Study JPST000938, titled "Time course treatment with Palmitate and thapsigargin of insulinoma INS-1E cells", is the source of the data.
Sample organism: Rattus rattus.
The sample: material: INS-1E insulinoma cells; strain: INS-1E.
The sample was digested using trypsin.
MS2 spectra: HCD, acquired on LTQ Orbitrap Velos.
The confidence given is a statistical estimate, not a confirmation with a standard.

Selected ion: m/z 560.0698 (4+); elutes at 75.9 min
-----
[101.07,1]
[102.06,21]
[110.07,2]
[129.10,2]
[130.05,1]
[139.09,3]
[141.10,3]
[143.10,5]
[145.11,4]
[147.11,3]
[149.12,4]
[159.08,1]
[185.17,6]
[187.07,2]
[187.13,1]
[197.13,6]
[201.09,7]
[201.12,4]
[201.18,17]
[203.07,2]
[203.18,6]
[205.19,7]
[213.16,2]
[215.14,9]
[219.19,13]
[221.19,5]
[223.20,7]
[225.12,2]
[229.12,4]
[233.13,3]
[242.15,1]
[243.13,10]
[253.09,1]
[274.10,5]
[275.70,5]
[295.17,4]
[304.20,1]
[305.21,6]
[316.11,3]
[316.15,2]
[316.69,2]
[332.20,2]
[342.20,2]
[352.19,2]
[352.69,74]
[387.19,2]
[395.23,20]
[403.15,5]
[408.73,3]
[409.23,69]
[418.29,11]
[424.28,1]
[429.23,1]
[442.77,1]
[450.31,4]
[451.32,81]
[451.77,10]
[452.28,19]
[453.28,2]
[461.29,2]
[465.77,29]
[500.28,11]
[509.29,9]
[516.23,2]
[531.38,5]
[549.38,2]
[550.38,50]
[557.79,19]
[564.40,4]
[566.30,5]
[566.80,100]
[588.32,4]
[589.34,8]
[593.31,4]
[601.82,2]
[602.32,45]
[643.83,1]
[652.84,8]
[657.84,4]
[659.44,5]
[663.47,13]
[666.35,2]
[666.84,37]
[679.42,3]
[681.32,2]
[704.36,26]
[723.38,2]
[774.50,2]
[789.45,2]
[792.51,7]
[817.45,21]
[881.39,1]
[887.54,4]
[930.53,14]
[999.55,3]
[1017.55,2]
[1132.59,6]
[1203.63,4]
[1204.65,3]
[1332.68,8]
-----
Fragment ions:
m/z 451.32: y_1+ +K(itraq8)
m/z 550.38: y_2+ +V
m/z 275.70: y_2++
m/z 663.47: y_3+ +I
m/z 792.51: y_4+ +E
m/z 452.28: b_1+ +(itraq8)-F
m/z 589.34: b_2+ +H
m/z 295.17: b_2++
m/z 704.36: b_3+ +D
m/z 352.69: b_3++
m/z 817.45: b_4+ +I
m/z 409.23: b_4++
m/z 930.53: b_5+ +I
m/z 465.77: b_5++
m/z 1017.55: b_6+ +S
m/z 509.29: b_6++
m/z 1132.59: b_7+ +D
m/z 566.80: b_7++
m/z 1203.63: b_8+ +A
m/z 602.32: b_8++
m/z 1332.68: b_9+ +E
m/z 666.84: b_9++
m/z 723.38: b_10++ +I
m/z 774.50: y_4-H2O+
m/z 999.55: b_6-H2O+
m/z 500.28: b_6-H2O++
m/z 557.79: b_7-H2O++
m/z 593.31: b_8-H2O++
m/z 657.84: b_9-H2O++
m/z 424.28: a_1+
m/z 789.45: a_4+
m/z 159.08: int. DA-CO
m/z 185.17: int. IV-CO
m/z 187.07: int. DA
m/z 201.09: int. AE
m/z 201.12: int. IS
m/z 203.07: int. SD
m/z 213.16: int. IV
m/z 215.14: int. EI-CO
m/z 225.12: int. EI-H2O
m/z 229.12: int. DI
m/z 243.13: int. EI
m/z 253.09: int. HD
m/z 274.10: int. SDA
m/z 316.11: int. DAE
m/z 316.15: int. ISD
m/z 342.20: int. DII
m/z 387.19: int. ISDA
m/z 403.15: int. SDAE
m/z 429.23: int. DIIS
m/z 102.06: Imm-E
m/z 110.07: Imm-H
m/z 305.21: whole tag
m/z 453.28: b_1+ M+1
m/z 1204.65: b_8+ M+1
Match: (itraq8)-FHDIISDAEIEIVK(itraq8)
Assignment confidence: near certain, 99%
PTMs: an iTRAQ 8-plex tag on the N-terminus and an iTRAQ 8-plex tag on K14
Calculated mass: 2236.2565 Da
Error: -2.8 ppm
Bonds covered: 13 of 13